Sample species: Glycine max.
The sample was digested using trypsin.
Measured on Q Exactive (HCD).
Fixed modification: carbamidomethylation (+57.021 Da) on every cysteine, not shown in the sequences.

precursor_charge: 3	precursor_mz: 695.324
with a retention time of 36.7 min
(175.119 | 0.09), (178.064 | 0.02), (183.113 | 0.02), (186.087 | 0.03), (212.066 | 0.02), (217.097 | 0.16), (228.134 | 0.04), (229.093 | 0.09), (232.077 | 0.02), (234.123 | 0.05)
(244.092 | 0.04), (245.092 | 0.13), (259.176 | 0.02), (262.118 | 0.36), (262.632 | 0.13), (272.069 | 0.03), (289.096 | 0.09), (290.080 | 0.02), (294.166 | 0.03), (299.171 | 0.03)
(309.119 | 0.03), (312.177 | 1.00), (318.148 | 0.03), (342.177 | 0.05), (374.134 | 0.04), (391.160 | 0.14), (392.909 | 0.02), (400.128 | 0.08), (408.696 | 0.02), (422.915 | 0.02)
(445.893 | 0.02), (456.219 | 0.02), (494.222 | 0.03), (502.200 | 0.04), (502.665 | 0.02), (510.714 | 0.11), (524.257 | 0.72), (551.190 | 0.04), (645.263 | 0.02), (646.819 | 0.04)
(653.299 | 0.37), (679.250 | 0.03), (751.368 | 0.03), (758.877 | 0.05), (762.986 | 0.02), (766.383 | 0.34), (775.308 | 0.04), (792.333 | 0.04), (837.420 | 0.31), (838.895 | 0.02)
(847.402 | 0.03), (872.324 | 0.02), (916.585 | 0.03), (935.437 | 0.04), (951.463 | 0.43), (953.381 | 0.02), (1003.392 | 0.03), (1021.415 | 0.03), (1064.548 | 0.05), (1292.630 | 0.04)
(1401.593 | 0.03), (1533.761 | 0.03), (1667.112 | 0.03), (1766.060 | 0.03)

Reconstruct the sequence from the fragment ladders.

Since the precursor at m/z 695.324 has charge 3+, its neutral mass is 2082.950 Da.

y ions read from the C-terminal end; the starting point is water plus a proton (19.018):
y1 175.119: +156.101 = R
y2 312.177: +137.058 = H
y4 524.257: +212.080 = a gap that fits D + P (order open)
y5 653.299: +129.042 = E
y6 766.383: +113.084 = L/I
y7 837.420: +71.037 = A
y8 951.463: +114.043 = N
y9 1064.548: +113.085 = L/I
y11 1292.630: +228.082 = a gap that fits M + P, or N + N (order open)
y13 1533.761: +241.131 = a gap that fits L/I + Q (order open)
What remains between the final y ion and the whole peptide (MH+)? 550.20 = a stretch that the mass alone does not identify

b fragments, read from the N-terminus, starting with one proton (1.007):
b2 262.118: +261.111 = a gap that fits F + N (order open)
b3 391.160: +129.042 = E
b4 551.190: +160.030 = C(+57.02)
b5 679.250: +128.060 = Q
b6 792.333: +113.083 = L/I

Reading, N- to C-terminus: <gap 261.111>ECQL<gap 228.082>LNALE<gap 212.080>HR (unresolved stretches are given as masses). L is written for L/I.

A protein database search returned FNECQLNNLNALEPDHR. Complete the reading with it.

FN accounts for the 261.111 gap (calc. 261.111).
NN accounts for the 228.082 gap (calc. 228.086).
PD accounts for the 212.080 gap (calc. 212.080).
The peptide's calculated mass is 2082.954 Da.

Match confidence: 0.99
Explained peaks: y1 175.119, int(NA) 186.087, int(LN) 228.134, int(NN) 229.093, a2 234.123, int(NE) 244.092, b2-NH3 245.092, b2 262.118, y4++ 262.632, int(EC-H2O) 272.069, int(CQ) 289.096, int(EC) 290.080, y2-H2O 294.166, int(LNA) 299.171, y2 312.177, y5-H2O++ 318.148, int(LNN) 342.177, b3-NH3 374.134, b3 391.160, int(NNLN) 456.219, y4 524.257, b4 551.190, y11++ 646.819, y5 653.299, b5 679.250, y13-NH3++ 758.877, y6 766.383, b6-NH3 775.308, b6 792.333, y7 837.420, y14-NH3++ 838.895, y14++ 847.402, y8 951.463, b8-NH3 1003.392, y9 1064.548, y11 1292.630, y13 1533.761